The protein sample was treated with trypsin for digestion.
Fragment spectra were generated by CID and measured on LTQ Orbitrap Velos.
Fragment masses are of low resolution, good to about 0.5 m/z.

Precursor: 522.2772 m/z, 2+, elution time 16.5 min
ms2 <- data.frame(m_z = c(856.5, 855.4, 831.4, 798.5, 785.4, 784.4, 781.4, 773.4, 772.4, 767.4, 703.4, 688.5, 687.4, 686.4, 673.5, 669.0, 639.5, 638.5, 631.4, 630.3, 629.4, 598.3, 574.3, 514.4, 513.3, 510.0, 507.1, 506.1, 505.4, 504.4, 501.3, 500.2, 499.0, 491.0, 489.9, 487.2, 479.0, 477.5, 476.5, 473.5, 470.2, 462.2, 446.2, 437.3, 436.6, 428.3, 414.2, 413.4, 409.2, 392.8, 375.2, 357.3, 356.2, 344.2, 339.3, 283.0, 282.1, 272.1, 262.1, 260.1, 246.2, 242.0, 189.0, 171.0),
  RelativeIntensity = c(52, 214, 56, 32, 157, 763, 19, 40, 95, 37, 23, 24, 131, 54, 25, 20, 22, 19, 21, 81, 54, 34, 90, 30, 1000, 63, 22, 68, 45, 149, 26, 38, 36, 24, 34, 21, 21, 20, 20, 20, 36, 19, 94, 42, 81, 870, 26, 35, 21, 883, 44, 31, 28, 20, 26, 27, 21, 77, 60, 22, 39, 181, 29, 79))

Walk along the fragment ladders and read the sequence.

In neutral form, the 2+ precursor at m/z 522.2772 has a mass of 1042.540 Da.

y series, C-terminal residue first, counted from water plus a proton (19.018):
y2 246.2: +227.2 = possibly A + R, or K/Q + V, or L/I + N (order not shown)
y3 375.2: +129.0 = E
y4 446.2: +71.0 = A
y5 574.3: +128.1 = K/Q
y6 687.4: +113.1 = L/I
y7 784.4: +97.0 = P
y8 855.4: +71.0 = A
Delta (MH+ - last y): 188.1 = possibly G + M, or S + T (order not shown)

The b ions, taken from the N-terminus, build up from a proton (1.007):
b2 189.0: +188.0 = possibly G + M, or S + T (order not shown)
b3 260.1: +71.1 = A
b5 470.2: +210.1 = possibly L/I + P (order not shown)
b6 598.3: +128.1 = K/Q
b8 798.5: +200.2 = possibly A + E, or L/I + S, or T + V (order not shown)
Remaining mass between the last b ion and MH+ - H2O: 227.0 = possibly A + R, or K/Q + V, or L/I + N (order not shown)

What the steps support is {188.0}APL(K/Q)AE{227.2}; they leave the rest open. I and L are not distinguished.

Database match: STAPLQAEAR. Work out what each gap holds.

Gap 188.0 -> ST (188.080)
Gap 227.2 -> AR (227.138)
Calculated mass 1042.541 Da; observed 1042.540 Da.

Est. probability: 0.99
What each peak is: 171.0 = b2-H2O | 189.0 = b2 | 242.0 = b3-H2O | 246.2 = y2 | 260.1 = b3 | 375.2 = y3 | 392.8 = y7++ | 428.3 = y8++ | 446.2 = y4 | 470.2 = b5 | 513.3 = precursor-H2O++ | 574.3 = y5 | 598.3 = b6 | 687.4 = y6 | 688.5 = y6 13C | 767.4 = y7-NH3 | 781.4 = b8-NH3 | 784.4 = y7 | 785.4 = y7 13C | 798.5 = b8 | 855.4 = y8 | 856.5 = y8 13C